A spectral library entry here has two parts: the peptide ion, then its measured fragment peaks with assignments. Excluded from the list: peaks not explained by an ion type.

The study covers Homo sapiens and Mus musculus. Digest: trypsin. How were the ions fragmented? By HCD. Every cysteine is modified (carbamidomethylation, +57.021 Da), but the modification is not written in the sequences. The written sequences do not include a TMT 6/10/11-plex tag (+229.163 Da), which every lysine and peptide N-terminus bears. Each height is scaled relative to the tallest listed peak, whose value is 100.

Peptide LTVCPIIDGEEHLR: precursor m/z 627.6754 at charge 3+
110.070 <29%> "imm. H"
133.042 <22%> "imm. C(cam)"
175.118 <25%> "y(1)"
230.169 <100%> "tag ion"
343.252 <14%> "b(1)"
425.261 <13%> "y(3)"
444.300 <20%> "b(2)"
543.368 <51%> "b(3)"
675.401 <12%> "a(4)"
703.398 <85%> "b(4)"
740.366 <37%> "y(6)"
855.392 <48%> "y(7)"
913.532 <14%> "b(6)"
968.472 <43%> "y(8)"
1178.603 <13%> "y(10)"
Assignment confidence: confident

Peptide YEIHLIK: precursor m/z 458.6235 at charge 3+
110.071 <96%> "imm. H"
223.155 <11%> "internal IH-CO"
230.170 <27%> "tag ion"
251.150 <12%> "internal IH"
365.236 <6%> "a(1)"
370.255 <4%> "y(4)²⁺"
376.275 <56%> "y(1)"
386.713 <23%> "b(4)²⁺"
393.233 <19%> "b(1)"
489.359 <75%> "y(2)"
494.281 <13%> "a(2)"
522.276 <100%> "b(2)"
602.443 <41%> "y(3)"
607.365 <20%> "a(3)"
635.359 <82%> "b(3)"
739.500 <3%> "y(4)"
744.423 <4%> "a(4)"
772.416 <10%> "b(4)"
Assignment confidence: confident

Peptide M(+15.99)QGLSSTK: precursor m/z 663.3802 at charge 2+
230.170 <45%> "tag ion"
376.275 <13%> "y(1)"
377.205 <3%> "b(1)"
441.266 <4%> "b(2)-CH4SO"
477.324 <6%> "y(2)"
498.288 <5%> "b(3)-CH4SO"
564.355 <7%> "y(3)"
611.371 <6%> "b(4)-CH4SO"
631.378 <100%> "parent-CH4SO²⁺"
651.386 <10%> "y(4)"
654.870 <2%> "parent-NH3²⁺"
698.404 <5%> "b(5)-CH4SO"
764.466 <3%> "y(5)"
821.492 <7%> "y(6)"
949.545 <6%> "y(7)"
Assignment confidence: confident

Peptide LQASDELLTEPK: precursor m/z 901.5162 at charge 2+
230.170 <78%> "tag ion"
315.259 <17%> "a(1)"
343.254 <29%> "b(1)"
376.276 <15%> "y(1)"
471.313 <28%> "b(2)"
473.328 <100%> "y(2)"
514.356 <5%> "a(3)"
542.350 <12%> "b(3)"
584.360 <6%> "y(3)-H2O"
602.372 <10%> "y(3)"
629.380 <7%> "b(4)"
703.419 <16%> "y(4)"
744.409 <27%> "b(5)"
816.503 <10%> "y(5)"
845.457 <5%> "a(6)"
873.451 <28%> "b(6)"
892.511 <8%> "parent-H2O²⁺"
929.584 <5%> "y(6)"
958.541 <5%> "a(7)"
986.534 <26%> "b(7)"
1058.629 <6%> "y(7)"
1099.617 <18%> "b(8)"
1182.656 <6%> "b(9)-H2O"
1200.667 <8%> "b(9)"
1311.697 <7%> "b(10)-H2O"
1329.710 <15%> "b(10)"
Assignment confidence: confident